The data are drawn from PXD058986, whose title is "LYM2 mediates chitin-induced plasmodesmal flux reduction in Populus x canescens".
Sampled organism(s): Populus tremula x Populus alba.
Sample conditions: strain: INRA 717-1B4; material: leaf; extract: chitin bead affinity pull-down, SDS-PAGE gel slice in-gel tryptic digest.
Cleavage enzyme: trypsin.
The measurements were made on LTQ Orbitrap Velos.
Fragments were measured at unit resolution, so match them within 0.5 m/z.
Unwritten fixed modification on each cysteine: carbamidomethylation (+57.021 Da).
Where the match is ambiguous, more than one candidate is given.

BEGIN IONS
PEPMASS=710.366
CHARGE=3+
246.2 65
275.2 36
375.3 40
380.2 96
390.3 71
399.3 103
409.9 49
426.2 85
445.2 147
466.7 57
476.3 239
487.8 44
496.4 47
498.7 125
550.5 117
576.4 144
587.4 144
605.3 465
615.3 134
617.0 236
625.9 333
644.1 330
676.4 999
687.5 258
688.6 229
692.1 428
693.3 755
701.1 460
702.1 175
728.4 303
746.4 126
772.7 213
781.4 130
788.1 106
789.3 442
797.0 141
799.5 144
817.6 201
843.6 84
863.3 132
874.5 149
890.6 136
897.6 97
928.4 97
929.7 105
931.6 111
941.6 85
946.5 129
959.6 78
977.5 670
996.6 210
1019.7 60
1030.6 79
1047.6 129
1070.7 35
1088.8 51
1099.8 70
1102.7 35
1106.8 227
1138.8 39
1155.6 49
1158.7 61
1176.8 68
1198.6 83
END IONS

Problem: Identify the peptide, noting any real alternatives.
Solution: ASISNLTGVQGAVNIQGEDQK - high, 99%

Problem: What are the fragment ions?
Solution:
| m/z | ion |
|---|---|
| 275.2 | y2 |
| 390.3 | y3 |
| 576.4 | y5 |
| 817.6 | y7 |
| 931.6 | y8 |
| 466.7 | y8 2+ |
| 1030.6 | y9 |
| 1158.7 | y11 |
| 644.1 | y12 2+ |
| 693.3 | y13 2+ |
| 772.7 | y15 2+ |
| 929.7 | y18 2+ |
| 687.5 | b7 |
| 843.6 | b9 |
| 1099.8 | b12 |
| 550.5 | b12 2+ |
| 1198.6 | b13 |
| 928.4 | b19 2+ |
| 799.5 | y7-H2O |
| 797.0 | b17-H2O 2+ |

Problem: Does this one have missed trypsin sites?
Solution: Missed cleavages: none.

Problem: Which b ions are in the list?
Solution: b7, b9, b12, b13 and b19.

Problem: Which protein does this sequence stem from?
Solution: Uncharacterized protein (D5086_029556, A0ACC4AU08), residues 119 to 139; the same sequence is also encoded elsewhere (other genes: 1).